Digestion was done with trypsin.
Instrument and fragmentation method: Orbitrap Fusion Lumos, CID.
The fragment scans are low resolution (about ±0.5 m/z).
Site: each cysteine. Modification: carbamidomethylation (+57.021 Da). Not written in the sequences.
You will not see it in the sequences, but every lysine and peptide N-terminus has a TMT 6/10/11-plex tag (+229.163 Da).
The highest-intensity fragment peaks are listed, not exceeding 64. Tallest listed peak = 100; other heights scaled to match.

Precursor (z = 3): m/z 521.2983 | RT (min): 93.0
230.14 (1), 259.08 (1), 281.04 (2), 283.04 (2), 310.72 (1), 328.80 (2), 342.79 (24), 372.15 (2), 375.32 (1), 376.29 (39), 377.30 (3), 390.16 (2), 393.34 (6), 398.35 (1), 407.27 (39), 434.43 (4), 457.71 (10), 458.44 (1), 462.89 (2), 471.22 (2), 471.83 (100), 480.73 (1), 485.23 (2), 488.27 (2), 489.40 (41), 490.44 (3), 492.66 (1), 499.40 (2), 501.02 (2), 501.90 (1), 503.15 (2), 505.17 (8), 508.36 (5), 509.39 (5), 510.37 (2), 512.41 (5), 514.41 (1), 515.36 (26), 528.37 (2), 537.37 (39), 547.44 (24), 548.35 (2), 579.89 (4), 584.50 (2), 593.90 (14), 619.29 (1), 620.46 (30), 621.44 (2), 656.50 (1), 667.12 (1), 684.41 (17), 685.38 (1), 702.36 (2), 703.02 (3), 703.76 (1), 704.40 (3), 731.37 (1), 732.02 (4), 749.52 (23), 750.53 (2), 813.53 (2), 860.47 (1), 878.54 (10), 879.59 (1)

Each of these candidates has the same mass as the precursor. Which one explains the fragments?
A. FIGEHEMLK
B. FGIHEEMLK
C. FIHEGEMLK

(B)
b and y ions matched to peaks: 15 for A, 17 for B and 13 for C.

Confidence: 0.99
Explained peaks: y1 +K at 376.29; y2 +L at 489.40; y3 +M at 620.46; y4 +E at 749.52; y5 +E at 878.54; y6 2+ +H at 508.36; b2 +FG at 434.43; b3 +I at 547.44; b4 +H at 684.41; b4 2+ at 342.79; b5 2+ +E at 407.27; b6 2+ +E at 471.83; b7 2+ +M at 537.37; b6-H2O 2+ at 462.89; prec-H2O 3+ at 515.36; y2 13C at 490.44; b3 13C at 548.35; y3 13C at 621.44; b4 13C at 685.38; y4 13C at 750.53; y5 13C at 879.59